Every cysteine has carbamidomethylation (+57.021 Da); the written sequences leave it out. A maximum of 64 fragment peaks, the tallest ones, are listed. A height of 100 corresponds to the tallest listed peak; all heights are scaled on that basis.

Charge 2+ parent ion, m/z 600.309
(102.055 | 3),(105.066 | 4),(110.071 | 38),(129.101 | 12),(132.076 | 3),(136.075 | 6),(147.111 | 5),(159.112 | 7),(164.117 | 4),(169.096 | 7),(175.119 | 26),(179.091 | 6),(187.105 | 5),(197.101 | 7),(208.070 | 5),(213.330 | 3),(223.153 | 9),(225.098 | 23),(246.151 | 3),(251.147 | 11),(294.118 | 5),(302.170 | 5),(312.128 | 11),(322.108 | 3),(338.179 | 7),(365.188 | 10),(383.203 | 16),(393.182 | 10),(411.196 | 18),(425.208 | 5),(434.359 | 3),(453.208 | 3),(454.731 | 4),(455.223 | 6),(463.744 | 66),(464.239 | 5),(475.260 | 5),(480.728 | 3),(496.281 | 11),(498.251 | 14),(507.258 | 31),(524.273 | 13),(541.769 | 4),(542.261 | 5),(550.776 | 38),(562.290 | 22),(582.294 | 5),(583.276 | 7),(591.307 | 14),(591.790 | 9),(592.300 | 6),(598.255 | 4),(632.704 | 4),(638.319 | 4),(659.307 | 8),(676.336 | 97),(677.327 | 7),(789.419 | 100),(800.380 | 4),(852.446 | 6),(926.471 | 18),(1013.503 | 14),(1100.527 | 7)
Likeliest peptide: VSSHLNSNSVR
Conf.: high, 99%
Formula: C48H82N18O18 | Calculated monoisotopic mass: 1198.6054 Da | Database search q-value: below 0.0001 | Protein match: Toll-like receptor 9 (Tlr9, Q9EQU3) | Measured neutral mass: 1198.603 Da | Order not shown by the fragments: N8-V10
Ion assignments: 175.119 y1, 475.260 y4, 562.290 y5, 676.336 y6, 789.419 y7, 926.471 y8, 463.744 y8^2, 1013.503 y9, 507.258 y9^2, 1100.527 y10, 550.776 y10^2, 187.105 b2, 411.196 b4, 524.273 b5, 638.319 b6, 659.307 y6-17, 454.731 y8-18^2, 455.223 y8-17^2, 498.251 y9-18^2, 541.769 y10-18^2, 542.261 y10-17^2, 169.096 b2-18, 393.182 b4-18, 159.112 a2, 383.203 a4, 591.307 p-18^2, 591.790 p-17^2, 197.101 int(SH-28), 223.153 int(HL-28), 225.098 int(SH), 251.147 int(HL), 294.118 int(SSH-18), 312.128 int(SSH), 338.179 int(SHL), 365.188 int(HLN), 425.208 int(SSHL), 110.071 immonium H

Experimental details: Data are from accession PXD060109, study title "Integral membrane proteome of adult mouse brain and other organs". Organism of origin: Mus musculus. Sample details: genotype: wild type; material: spleen; extract: integral membrane fraction (carbonate-extracted); time: adult. Proteins were cut into peptides with trypsin.